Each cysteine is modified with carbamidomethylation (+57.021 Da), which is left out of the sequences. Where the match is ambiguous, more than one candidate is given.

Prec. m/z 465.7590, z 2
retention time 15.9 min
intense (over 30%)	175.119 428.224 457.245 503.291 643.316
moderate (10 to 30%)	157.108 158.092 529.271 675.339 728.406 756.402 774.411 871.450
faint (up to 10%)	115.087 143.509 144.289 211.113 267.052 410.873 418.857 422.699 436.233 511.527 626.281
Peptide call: RVGDTNLR
Confidence: firm, 99%
Could also be: none close
Calculated mass: 929.5043 Da
Precursor mass error: -0.9 ppm
Share of listed intensity explained: 80%
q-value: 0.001
Measured neutral mass: 929.503 Da
Order not shown by the fragments: G3-D4
Peak assignments: 157.108 -> y1-H2O, 158.092 -> y1-NH3, 175.119 -> y1, 428.224 -> b4, 457.245 -> parent-NH3++, 503.291 -> y4, 529.271 -> b5, 626.281 -> b6-NH3, 643.316 -> b6, 675.339 -> y6, 728.406 -> a7, 756.402 -> b7, 774.411 -> y7

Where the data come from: Species listed for the study: Homo sapiens and Mus musculus. Proteolysis was carried out with trypsin. The experiment used HCD for fragmentation.